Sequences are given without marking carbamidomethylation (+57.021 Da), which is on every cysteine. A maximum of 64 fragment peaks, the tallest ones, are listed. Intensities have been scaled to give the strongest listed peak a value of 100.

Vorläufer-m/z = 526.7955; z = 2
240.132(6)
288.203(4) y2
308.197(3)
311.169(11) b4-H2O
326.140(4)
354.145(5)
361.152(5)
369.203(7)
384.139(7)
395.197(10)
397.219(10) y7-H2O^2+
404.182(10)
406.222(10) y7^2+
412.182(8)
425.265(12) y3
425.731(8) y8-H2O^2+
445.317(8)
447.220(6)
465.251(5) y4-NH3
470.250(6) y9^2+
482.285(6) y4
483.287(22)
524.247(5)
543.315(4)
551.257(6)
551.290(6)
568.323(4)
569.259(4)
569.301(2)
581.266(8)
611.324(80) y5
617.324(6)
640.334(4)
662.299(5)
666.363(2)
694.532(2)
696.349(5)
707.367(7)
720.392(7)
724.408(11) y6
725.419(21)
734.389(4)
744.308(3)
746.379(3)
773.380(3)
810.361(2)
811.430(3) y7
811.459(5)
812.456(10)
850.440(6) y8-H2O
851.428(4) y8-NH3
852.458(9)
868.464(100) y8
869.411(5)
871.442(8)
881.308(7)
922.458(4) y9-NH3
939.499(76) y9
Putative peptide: IAGSLEGHLR [99%]
Modified residues: none; Monoisotopic mass: 1051.5774 Da; Explained intensity: 58%; Precursor neutral mass: 1051.576 Da; Stretches of unproven order: L9-R10

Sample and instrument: Sample organism: Homo sapiens. The proteins were cleaved with trypsin. The instrument used was timsTOF Pro. The peak lists were processed by MaxQuant, which moves fragments of known charge to their 1+ m/z.